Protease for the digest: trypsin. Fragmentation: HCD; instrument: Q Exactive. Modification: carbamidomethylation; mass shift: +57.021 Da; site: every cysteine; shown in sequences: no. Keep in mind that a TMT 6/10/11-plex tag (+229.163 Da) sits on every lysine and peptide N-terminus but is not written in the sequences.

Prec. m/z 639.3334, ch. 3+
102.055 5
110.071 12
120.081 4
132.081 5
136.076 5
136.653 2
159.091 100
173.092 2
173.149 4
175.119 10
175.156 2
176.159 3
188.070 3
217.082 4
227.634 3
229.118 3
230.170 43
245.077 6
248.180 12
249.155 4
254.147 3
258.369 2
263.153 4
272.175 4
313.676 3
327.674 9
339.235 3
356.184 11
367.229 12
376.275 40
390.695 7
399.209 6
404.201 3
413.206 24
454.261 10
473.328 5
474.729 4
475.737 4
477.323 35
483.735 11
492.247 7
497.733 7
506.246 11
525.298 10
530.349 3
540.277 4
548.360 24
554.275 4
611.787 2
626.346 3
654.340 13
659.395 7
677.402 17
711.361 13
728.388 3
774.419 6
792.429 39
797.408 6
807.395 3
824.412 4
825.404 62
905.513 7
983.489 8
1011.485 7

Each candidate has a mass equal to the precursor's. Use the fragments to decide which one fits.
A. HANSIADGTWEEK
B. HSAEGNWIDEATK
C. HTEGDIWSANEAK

Choice B (HSAEGNWIDEATK). Tally of matched b and y ions: 2 for A, 19 for B and 4 for C.

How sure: 0.99
Peak identities: 376.275 (y1) | 477.323 (y2) | 548.360 (y3) | 677.402 (y4) | 792.429 (y5) | 905.513 (y6) | 367.229 (b1) | 454.261 (b2) | 227.634 (b2++) | 525.298 (b3) | 263.153 (b3++) | 654.340 (b4) | 327.674 (b4++) | 711.361 (b5) | 356.184 (b5++) | 825.404 (b6) | 413.206 (b6++) | 1011.485 (b7) | 506.246 (b7++) | 530.349 (y3-H2O) | 659.395 (y4-H2O) | 774.419 (y5-H2O) | 254.147 (b3-H2O++) | 807.395 (b6-H2O) | 404.201 (b6-H2O++) | 497.733 (b7-NH3++) | 554.275 (b8-NH3++) | 611.787 (b9-NH3++) | 339.235 (a1) | 626.346 (a4) | 797.408 (a6) | 983.489 (a7) | 173.092 (int. AT) | 217.082 (int. DE-CO) | 229.118 (int. ID) | 245.077 (int. DE) | 102.055 (E immonium) | 110.071 (H immonium) | 159.091 (W immonium) | 230.170 (cleaved tag)